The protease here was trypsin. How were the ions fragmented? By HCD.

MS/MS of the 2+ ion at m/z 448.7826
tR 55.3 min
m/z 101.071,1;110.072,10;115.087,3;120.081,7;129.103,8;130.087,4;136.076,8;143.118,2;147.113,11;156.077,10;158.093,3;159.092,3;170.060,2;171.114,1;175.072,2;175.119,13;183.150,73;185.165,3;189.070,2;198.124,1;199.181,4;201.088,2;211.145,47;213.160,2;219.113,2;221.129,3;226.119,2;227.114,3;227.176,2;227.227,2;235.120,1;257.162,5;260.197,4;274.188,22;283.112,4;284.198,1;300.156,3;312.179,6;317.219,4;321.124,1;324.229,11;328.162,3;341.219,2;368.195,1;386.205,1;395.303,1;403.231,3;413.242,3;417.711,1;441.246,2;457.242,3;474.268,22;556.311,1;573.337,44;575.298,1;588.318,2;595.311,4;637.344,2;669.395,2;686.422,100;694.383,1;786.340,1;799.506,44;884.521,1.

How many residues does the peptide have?
8 residues.

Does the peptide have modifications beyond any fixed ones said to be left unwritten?
No, none to report.

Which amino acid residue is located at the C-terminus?
Arginine, i.e. R.

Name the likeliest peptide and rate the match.
1) PLLVAEVR (confidence 0.99)

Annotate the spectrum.
175.119,y1 +R
274.188,y2 +V
403.231,y3 +E
474.268,y4 +A
573.337,y5 +V
686.422,y6 +L
799.506,y7 +L
211.145,b2 +PL
324.229,b3 +L
158.093,y1-NH3
257.162,y2-NH3
386.205,y3-NH3
457.242,y4-NH3
556.311,y5-NH3
669.395,y6-NH3
183.150,a2
143.118,internal VA-CO
171.114,internal VA
185.165,internal LV-CO
199.181,internal LL-CO
201.088,internal AE
213.160,internal LV
227.176,internal LL
284.198,internal LVA
300.156,internal VAE
413.242,internal LVAE

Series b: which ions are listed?
b2 and b3.

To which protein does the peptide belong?
Vitellogenin 2 (vtg2, Q1MTC4), residues 782 to 789.

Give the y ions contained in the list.
y1, y2, y3, y4, y5, y6 and y7.